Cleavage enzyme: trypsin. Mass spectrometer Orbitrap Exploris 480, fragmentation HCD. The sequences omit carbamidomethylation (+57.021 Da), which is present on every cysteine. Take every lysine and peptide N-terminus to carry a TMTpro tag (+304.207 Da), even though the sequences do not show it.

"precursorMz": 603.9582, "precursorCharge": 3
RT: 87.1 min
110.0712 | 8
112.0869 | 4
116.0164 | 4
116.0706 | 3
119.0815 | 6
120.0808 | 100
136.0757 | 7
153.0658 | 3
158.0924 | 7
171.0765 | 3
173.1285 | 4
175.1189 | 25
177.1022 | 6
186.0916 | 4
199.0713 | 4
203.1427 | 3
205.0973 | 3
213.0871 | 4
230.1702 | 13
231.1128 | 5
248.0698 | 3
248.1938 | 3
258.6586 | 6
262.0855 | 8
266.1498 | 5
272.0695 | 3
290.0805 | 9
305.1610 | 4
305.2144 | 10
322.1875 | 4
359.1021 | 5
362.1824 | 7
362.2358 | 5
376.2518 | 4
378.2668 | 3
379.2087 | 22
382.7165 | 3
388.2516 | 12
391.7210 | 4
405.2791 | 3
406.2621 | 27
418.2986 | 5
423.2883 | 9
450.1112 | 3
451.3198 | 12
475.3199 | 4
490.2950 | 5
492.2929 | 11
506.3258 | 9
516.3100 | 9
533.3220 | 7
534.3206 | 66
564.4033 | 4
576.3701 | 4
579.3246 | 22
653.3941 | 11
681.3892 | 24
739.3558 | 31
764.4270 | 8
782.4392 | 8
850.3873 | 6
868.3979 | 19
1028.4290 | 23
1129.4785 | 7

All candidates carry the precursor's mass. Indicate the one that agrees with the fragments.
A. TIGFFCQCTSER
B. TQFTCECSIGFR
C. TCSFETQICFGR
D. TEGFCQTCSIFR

Option B: TQFTCECSIGFR. Compare the matched b and y ions: 3 for A, 13 for B, 3 for C and 3 for D.

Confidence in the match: secure
Fragment annotation: 120.0808: imm(F), 534.3206: b2, 739.3558: y6, 406.2621: b1, 175.1189: y1, 681.3892: b3, 1028.4290: y8, 579.3246: y5, 379.2087: y3, 868.3979: y7, 653.3941: a3, 492.2929: y4, 305.2144: tag ion, 290.0805: int(CE), 516.3100: b2-H2O, 506.3258: a2, 782.4392: b4, 764.4270: b4-H2O, 262.0855: int(TC), 158.0924: y1-NH3, 362.1824: y3-NH3, 1129.4785: y9, 850.3873: y7-H2O, 177.1022: int(GF-CO), 322.1875: y2, 112.0869: imm(R-NH3), 305.1610: y2-NH3, 272.0695: int(CE-H2O), 450.1112: int(CEC), 248.0698: int(CS), 378.2668: a1, 205.0973: int(GF)